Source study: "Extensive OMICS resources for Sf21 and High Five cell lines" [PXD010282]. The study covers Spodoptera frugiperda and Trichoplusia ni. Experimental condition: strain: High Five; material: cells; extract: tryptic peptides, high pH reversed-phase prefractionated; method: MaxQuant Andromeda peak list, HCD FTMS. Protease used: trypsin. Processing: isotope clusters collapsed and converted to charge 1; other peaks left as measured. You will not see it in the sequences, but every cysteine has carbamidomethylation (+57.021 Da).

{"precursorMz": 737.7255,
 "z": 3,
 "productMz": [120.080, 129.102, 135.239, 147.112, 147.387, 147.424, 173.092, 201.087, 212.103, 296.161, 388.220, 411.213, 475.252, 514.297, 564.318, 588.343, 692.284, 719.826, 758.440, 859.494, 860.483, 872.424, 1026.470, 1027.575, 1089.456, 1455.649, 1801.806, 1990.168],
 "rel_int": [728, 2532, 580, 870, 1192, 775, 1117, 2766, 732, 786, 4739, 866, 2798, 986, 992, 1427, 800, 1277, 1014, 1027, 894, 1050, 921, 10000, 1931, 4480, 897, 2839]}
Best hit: NPVASLTSSQAQPATAVLSPGSK
How sure: fairly high, 90%
Modified residues: none
Explained intensity: 55%
Backbone bonds with an ion: 8 of 22
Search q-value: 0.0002
Taxon: Trichoplusia ni
Assigned peaks:
129.102,y1-H2O
147.112,y1
173.092,int AT
212.103,b2
388.220,y4
475.252,y5
514.297,y11 2+
564.318,b6-H2O
588.343,y6
758.440,y8
859.494,y9
1027.575,y11